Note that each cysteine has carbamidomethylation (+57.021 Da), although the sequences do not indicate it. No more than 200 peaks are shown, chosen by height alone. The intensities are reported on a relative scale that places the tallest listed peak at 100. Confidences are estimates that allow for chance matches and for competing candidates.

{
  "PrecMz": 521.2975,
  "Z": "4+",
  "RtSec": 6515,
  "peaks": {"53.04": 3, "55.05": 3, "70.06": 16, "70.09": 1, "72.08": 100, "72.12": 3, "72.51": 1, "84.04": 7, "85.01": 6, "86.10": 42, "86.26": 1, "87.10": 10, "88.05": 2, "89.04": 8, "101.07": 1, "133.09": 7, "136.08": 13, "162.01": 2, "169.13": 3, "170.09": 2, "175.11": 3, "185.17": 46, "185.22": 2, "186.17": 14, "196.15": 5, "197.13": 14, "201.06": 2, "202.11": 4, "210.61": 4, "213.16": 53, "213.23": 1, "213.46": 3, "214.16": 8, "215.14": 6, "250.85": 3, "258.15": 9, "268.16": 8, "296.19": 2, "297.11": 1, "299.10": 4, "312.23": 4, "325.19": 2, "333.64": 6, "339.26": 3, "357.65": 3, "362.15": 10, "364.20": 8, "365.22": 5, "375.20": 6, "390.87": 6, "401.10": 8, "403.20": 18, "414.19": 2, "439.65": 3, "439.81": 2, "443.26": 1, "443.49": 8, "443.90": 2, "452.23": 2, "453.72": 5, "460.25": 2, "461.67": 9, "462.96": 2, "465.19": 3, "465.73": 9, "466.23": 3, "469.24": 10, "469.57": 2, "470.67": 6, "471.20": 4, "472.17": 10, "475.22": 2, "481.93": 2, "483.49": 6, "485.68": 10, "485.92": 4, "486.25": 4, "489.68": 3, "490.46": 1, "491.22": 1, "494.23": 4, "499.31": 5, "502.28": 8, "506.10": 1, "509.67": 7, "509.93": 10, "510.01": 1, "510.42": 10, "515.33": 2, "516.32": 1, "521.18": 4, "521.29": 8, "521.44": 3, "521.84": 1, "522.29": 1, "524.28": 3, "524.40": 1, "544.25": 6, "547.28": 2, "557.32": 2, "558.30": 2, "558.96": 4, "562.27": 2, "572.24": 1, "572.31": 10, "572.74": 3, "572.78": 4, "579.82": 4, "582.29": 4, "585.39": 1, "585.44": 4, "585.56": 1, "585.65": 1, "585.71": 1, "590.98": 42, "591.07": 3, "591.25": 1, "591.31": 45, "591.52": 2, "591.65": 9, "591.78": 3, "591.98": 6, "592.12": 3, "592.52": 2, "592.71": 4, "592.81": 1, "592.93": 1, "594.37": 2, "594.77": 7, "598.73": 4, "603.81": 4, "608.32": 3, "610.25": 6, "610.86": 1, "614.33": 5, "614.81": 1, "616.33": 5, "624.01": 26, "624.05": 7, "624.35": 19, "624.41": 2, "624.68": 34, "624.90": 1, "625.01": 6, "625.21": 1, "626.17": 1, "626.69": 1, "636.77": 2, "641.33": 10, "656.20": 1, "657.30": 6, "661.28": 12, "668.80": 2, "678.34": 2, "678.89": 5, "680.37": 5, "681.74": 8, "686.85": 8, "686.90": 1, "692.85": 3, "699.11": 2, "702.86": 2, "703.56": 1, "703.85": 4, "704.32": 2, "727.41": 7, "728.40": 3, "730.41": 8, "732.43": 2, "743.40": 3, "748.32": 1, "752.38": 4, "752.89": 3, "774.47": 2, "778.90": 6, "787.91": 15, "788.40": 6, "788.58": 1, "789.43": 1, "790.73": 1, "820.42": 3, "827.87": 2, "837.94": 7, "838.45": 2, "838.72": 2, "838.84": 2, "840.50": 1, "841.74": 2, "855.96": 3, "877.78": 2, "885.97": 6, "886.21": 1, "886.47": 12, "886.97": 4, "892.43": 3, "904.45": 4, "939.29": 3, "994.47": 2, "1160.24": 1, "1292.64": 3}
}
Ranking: no reliable match

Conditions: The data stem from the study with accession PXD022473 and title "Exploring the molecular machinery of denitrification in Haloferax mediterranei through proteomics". Taxonomy: Haloferax mediterranei ATCC 33500. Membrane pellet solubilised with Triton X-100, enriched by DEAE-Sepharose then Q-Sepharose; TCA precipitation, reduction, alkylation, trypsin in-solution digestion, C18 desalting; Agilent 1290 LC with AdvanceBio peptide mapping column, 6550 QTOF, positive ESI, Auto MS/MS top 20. Recorded for this sample: strain: R-4 (ATCC 33500); material: membrane fraction (detergent micelles); genotype: wild type; treatment: anaerobic with 50 mM nitrate (denitrifying); time: 6 days anaerobic incubation; medium: 20% salt water with 0.5% yeast extract; extract: Triton X-100 solubilised membrane proteins; method: reversed-phase peptide LC, positive ESI QTOF, Auto MS/MS. The proteins had been digested by trypsin. Method used for fragmentation: CID.